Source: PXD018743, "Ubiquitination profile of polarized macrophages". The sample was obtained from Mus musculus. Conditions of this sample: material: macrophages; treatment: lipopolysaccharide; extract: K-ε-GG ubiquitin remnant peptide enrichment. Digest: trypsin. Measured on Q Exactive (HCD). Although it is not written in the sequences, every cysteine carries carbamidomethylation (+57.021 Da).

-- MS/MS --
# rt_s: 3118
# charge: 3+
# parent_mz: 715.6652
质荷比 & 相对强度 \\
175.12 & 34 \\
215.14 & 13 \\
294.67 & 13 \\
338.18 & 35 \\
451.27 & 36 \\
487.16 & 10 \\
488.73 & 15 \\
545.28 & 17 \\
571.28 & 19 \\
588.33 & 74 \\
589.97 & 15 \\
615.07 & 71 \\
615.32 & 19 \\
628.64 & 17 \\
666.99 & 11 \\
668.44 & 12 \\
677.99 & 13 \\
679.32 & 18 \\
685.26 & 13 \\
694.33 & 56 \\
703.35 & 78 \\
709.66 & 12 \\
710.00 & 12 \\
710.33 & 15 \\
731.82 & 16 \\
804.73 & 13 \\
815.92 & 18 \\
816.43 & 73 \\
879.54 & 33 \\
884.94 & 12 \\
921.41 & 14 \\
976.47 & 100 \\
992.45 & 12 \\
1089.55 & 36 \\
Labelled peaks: 976.47 -> y(7), 703.35 -> y(5), 588.33 -> y(4), 816.43 -> y(6), 694.33 -> precursor-CH4SO+++, 451.27 -> y(3), 1089.55 -> y(8), 338.18 -> y(2), 175.12 -> y(1), 815.92 -> y(12)++, 545.28 -> y(8)++, 589.97 -> y(13)+++, 488.73 -> y(7)++, 685.26 -> b(6), 294.67 -> y(4)++, 709.66 -> precursor-H2O+++, 992.45 -> b(8)-CH4SO
Shortlist:
* M(ox)DDHGLK(gg)EICLDHLYR (0.99)
PTMs: oxidation on M1 and a diglycine remnant of ubiquitin on K7; Monoisotopic mass: 2143.9779 Da; Precursor error: -1.9 ppm; Explained intensity: 67%; Backbone bonds with an ion: 11 of 15; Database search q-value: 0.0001; Residues whose order the peaks leave open: M1-D3, G5-L6, K7-E8